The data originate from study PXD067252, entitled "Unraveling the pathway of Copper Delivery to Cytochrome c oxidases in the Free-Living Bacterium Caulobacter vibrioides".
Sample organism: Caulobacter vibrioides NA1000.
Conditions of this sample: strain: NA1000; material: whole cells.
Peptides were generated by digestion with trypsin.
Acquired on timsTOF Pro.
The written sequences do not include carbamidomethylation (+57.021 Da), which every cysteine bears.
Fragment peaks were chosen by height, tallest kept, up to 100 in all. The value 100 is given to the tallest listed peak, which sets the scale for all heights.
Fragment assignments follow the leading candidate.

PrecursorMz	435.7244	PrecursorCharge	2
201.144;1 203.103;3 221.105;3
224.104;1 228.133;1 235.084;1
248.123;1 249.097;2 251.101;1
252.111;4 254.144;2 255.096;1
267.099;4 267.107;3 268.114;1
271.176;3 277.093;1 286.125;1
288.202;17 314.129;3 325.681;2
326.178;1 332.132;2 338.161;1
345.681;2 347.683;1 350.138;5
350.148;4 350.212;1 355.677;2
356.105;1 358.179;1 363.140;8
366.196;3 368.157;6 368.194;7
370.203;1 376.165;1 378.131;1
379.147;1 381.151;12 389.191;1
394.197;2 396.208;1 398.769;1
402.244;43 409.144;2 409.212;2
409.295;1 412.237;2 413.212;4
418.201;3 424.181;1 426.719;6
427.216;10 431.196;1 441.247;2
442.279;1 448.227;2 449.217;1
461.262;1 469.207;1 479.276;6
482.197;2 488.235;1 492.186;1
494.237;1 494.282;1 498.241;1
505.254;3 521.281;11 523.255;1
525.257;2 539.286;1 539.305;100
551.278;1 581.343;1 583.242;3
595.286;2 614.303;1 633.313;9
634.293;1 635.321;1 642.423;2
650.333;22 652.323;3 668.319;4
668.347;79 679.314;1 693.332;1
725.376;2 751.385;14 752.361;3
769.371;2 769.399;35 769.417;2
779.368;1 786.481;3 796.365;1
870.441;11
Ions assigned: 203.103 = b2 | 228.133 = int(NI) | 249.097 = int(EH-18) | 252.111 = int(HN) | 267.107 = int(EH) | 271.176 = y2-17 | 288.202 = y2 | 314.129 = b3-18 | 350.148 = int(TEH-18) | 363.140 = int(EHN-18) | 368.157 = int(TEH) | 381.151 = int(EHN) | 402.244 = y3 | 426.719 = precursor-18^2 | 427.216 = precursor-17^2 | 469.207 = b4 | 482.197 = int(TEHN) | 494.237 = int(EHNI) | 539.305 = y4 | 583.242 = b5 | 650.333 = y5-18 | 668.347 = y5 | 679.314 = b6-17 | 751.385 = y6-18 | 752.361 = y6-17 | 769.399 = y6 | 870.441 = precursor
Ranked matches:
  TTEHNIR (confidence 95%)
PTMs: none
Formula: C35H59N13O13
Share of listed intensity explained: 73%
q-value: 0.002
From protein: OmpW family outer membrane cation channel (ompW, A0A0H3C811)
Location: 89-95
Taxon: Caulobacter vibrioides
Observed mass: 869.434 Da
Residues whose order the peaks leave open: I6-R7